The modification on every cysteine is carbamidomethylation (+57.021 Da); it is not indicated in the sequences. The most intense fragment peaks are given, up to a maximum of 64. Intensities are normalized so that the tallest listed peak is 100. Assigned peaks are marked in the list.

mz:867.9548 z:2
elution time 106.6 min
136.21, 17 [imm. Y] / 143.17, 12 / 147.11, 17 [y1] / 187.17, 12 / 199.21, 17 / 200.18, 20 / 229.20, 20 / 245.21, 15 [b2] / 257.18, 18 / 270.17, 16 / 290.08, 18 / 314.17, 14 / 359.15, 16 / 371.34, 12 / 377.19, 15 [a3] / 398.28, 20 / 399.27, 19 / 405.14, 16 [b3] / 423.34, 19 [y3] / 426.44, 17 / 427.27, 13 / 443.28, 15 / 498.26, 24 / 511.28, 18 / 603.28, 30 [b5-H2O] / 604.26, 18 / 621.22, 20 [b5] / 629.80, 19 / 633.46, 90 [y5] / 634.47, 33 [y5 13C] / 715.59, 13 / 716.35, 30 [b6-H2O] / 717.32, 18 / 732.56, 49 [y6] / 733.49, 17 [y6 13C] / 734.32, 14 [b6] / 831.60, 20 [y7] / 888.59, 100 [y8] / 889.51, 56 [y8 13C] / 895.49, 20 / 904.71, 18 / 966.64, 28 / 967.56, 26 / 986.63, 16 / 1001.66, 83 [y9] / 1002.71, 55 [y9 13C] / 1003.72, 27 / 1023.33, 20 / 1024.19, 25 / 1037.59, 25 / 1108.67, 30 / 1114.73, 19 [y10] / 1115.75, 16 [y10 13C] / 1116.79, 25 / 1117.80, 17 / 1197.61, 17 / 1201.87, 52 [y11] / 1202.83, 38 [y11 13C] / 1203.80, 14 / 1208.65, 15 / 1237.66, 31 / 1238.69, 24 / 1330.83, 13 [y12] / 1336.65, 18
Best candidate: DECESILGVVPLYLK (confident)
Chemical formula: C78H127N17O25S
Precursor error: +2.3 ppm
Matched intensity: 52%
Neutral mass: 1733.895 Da
Stretches of unproven order: D1-E2, P11-L12, Y13-L14

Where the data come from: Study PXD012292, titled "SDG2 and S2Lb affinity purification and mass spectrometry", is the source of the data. Organism: Arabidopsis thaliana. Sample conditions: material: seedlings; time: 10 days old. Cleavage enzyme: trypsin. The instrument was Orbitrap Fusion. Fragment tolerance: 0.5 m/z.